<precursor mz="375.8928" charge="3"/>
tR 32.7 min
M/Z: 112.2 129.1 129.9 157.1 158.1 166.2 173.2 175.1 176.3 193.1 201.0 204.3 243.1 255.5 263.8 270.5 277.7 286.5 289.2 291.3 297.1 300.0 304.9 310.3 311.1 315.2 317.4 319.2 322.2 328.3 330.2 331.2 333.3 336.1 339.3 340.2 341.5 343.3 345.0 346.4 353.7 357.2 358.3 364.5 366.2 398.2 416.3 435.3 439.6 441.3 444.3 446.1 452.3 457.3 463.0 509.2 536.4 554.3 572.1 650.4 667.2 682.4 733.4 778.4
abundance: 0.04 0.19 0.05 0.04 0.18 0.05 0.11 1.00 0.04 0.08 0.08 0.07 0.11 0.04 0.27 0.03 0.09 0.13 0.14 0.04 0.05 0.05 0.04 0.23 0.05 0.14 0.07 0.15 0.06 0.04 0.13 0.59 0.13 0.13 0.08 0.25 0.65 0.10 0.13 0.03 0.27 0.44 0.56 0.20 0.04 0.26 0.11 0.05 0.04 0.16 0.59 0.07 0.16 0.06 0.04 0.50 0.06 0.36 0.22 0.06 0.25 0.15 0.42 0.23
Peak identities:
331.2: y3+
166.2: y3++
444.3: y4+
343.3: y6++
441.3: b4+
554.3: b5+
682.4: b6+
341.5: b6++
398.2: b7++
129.1: y1-H2O+
310.3: b3-NH3+
277.7: b5++ or y5-H2O++
Suggested sequence: KPTNLQIPSK (likely, 65%); alternatively none of these (long shot, 35%)

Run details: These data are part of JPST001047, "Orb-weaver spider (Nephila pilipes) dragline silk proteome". Source species: Nephila pilipes. Recorded for this sample: material: dragline silk. Cleaved with trypsin. The peptides were measured on LTQ Orbitrap. Fragment tolerance: 0.5 m/z.